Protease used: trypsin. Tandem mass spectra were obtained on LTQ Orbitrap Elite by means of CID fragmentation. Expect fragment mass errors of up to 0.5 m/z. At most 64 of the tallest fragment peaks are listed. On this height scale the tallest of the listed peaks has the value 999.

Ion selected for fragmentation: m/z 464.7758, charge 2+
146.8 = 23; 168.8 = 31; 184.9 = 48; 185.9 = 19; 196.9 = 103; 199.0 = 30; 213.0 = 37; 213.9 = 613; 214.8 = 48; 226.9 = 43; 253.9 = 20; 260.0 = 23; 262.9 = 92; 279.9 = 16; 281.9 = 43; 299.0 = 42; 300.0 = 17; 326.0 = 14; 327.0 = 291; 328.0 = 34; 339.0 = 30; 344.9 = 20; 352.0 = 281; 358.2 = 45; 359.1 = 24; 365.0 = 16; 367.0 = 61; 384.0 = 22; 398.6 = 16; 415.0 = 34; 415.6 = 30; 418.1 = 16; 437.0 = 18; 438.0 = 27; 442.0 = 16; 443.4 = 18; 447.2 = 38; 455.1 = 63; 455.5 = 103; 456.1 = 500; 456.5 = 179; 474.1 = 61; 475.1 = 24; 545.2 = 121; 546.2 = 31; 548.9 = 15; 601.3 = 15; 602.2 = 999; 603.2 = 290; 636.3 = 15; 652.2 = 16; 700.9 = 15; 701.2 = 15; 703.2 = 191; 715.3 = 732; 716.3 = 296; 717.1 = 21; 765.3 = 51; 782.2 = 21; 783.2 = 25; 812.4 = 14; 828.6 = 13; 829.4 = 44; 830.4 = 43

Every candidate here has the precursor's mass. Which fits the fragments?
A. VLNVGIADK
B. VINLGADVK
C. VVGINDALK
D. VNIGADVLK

Answer D: VNIGADVLK. Compare the matched b and y ions: 9 for A, 9 for B, 6 for C and 15 for D.

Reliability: 0.99
Ion assignments: 196.9 is b2-17; 213.9 is b2; 260.0 is y2; 299.0 is a3; 327.0 is b3; 358.2 is y7^2; 367.0 is b4-17; 384.0 is b4; 438.0 is b5-17; 455.1 is b5; 455.5 is p-18^2; 456.5 is p-17^2; 474.1 is y4; 475.1 is y4 iso1; 545.2 is y5; 546.2 is y5 iso1; 602.2 is y6; 603.2 is y6 iso1; 715.3 is y7; 716.3 is y7 iso1; 765.3 is b8-17; 782.2 is b8; 829.4 is y8